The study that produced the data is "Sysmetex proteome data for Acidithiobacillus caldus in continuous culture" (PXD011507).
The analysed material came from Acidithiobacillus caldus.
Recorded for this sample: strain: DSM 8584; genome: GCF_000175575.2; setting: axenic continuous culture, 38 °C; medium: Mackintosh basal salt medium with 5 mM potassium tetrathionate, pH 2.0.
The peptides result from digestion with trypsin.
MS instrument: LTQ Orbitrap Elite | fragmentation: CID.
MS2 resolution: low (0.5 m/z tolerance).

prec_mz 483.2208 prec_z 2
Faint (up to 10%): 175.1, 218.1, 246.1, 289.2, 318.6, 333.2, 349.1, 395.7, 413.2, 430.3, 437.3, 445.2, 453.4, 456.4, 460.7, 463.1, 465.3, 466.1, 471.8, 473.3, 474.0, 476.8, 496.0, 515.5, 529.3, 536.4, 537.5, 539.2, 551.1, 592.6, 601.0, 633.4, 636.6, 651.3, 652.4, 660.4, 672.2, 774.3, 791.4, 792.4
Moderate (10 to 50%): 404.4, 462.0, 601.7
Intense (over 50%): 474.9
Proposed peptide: (carb)-DRDVMMR
Confidence: 75%
Not ruled out: something unlisted [25%]
Measured neutral mass: 964.427 Da
Fragment matches: 404.4 [y6²⁺] | 536.4 [y4] | 651.3 [y5] | 430.3 [b3] | 437.3 [y3] | 791.4 [b6] | 175.1 [y1] | 537.5 [y4 iso1] | 792.4 [b6 iso1] | 652.4 [y5 iso1]